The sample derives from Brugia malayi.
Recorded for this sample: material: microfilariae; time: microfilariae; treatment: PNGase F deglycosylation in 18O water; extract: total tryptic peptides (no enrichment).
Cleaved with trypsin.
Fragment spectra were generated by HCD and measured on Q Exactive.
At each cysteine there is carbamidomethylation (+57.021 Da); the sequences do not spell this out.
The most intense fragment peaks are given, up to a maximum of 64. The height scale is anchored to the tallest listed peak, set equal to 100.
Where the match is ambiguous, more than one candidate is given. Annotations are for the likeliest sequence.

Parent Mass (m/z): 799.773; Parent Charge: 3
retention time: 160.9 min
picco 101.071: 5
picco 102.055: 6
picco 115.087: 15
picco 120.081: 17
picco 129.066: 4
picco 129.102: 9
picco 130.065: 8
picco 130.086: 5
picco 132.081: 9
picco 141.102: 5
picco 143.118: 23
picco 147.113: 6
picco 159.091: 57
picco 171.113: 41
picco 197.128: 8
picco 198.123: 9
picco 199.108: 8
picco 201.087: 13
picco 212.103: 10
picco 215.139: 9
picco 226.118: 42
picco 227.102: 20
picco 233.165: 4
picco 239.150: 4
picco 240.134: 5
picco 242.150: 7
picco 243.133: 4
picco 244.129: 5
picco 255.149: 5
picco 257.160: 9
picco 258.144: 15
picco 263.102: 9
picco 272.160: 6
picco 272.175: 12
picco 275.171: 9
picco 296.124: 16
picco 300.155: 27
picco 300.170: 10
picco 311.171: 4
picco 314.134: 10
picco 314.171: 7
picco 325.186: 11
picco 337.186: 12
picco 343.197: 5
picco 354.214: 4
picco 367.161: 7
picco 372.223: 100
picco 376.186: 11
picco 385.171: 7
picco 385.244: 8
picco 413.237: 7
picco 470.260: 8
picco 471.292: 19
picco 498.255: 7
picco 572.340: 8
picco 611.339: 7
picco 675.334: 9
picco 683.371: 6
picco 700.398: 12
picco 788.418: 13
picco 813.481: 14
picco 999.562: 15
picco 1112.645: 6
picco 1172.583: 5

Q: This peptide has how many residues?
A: A total of 21 residues.

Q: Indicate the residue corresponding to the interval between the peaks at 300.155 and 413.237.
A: Measured gap 113.082 versus residue mass 113.084: a match to leucine or isoleucine (L/I).

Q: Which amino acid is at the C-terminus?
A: The residue is lysine (K).

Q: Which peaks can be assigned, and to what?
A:
| m/z | ion |
|---|---|
| 147.113 | y1 |
| 275.171 | y2 |
| 372.223 | y3 |
| 471.292 | y4 |
| 572.340 | y5 |
| 700.398 | y6 |
| 813.481 | y7 |
| 999.562 | y8 |
| 1112.645 | y9 |
| 171.113 | b2 |
| 300.155 | b3 |
| 413.237 | b4 |
| 675.334 | b6 |
| 788.418 | b7 |
| 1172.583 | b11 |
| 129.102 | y1-H2O |
| 130.086 | y1-NH3 |
| 257.160 | y2-H2O |
| 258.144 | y2-NH3 |
| 354.214 | y3-H2O |
| 683.371 | y6-NH3 |
| 143.118 | a2 |
| 272.160 | a3 |
| 385.244 | a4 |
| 197.128 | internal VP |
| 198.123 | internal PQ-CO |
| 199.108 | internal PE-CO |
| 201.087 | internal AE |
| 215.139 | internal EI-CO |
| 226.118 | internal PQ |
| 227.102 | internal PE |
| 242.150 | internal LQ |
| 243.133 | internal EI |
| 263.102 | internal FD |
| 272.175 | internal LW-CO |
| 296.124 | internal PES-H2O |
| 300.170 | internal LW |
| 314.134 | internal PES |
| 314.171 | internal AEI |
| 325.186 | internal VPQ |
| 343.197 | internal LQT |
| 376.186 | internal IFD |
| 385.171 | internal PESA |
| 498.255 | internal PESAL |
| 611.339 | internal PESALL |
| 101.071 | imm(Q) |
| 102.055 | imm(E) |
| 120.081 | imm(F) |
| 159.091 | imm(W) |

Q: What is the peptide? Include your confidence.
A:
#1 VAEIFDLPESALLWLQTVPQK: 99%

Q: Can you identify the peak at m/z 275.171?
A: At m/z 275.171 the ion is y2, which denotes the last 2 residues (QK), charge 1+.

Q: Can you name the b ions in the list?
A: b2, b3, b4, b6, b7 and b11.

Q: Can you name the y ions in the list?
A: y1, y2, y3, y4, y5, y6, y7, y8 and y9.

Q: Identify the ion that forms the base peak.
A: The peak at m/z 372.223 is the ion y3, which here means the last 3 residues (PQK), charge 1+.